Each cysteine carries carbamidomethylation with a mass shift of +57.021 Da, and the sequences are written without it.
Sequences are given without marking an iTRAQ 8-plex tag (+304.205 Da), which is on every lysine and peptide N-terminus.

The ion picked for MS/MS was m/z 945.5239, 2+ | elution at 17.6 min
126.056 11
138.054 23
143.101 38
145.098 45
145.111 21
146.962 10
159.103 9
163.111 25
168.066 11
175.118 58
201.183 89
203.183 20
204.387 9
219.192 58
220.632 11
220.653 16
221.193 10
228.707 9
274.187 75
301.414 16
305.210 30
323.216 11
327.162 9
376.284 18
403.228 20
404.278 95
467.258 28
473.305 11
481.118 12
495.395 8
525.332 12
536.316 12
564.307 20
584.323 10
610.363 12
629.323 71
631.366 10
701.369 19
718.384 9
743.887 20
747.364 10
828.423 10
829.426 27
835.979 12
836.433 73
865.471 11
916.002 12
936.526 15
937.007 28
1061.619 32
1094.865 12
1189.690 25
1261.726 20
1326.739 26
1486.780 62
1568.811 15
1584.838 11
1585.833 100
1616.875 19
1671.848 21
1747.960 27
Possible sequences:
1. VCHQKPEEVR | 99%
Monoisotopic mass: 1889.0403 Da; Explained intensity: 45%; Source protein: glutamine--tRNA ligase (C7M84_002132, A0A3R7MCN6); Position in protein: 348-357; Measured neutral mass: 1889.033 Da; Cleavage: one end was not made by the enzyme; Residues the ladder does not order: P6-E7
Interpreted peaks:
175.118	y1 +R
274.187	y2 +V
403.228	y3 +E
629.323	y5 +PE
1061.619	y6 +K
1189.690	y7 +Q
1326.739	y8 +H
1486.780	y9 +C
743.887	y9++
404.278	b1 +V
564.307	b2 +C
701.369	b3 +H
829.426	b4 +Q
1261.726	b5 +K
631.366	b5++
1616.875	b8 +PEE
376.284	a1
536.316	a2
936.526	precursor-H2O++
937.007	precursor-NH3++
305.210	tag ion

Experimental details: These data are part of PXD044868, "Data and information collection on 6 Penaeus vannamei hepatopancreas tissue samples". The sample comes from Penaeus vannamei. The sample: material: hepatopancreas; treatment: white spot syndrome virus infection; time: 12 h post infection. Protease used: trypsin. Instrument for these spectra: Q Exactive HF.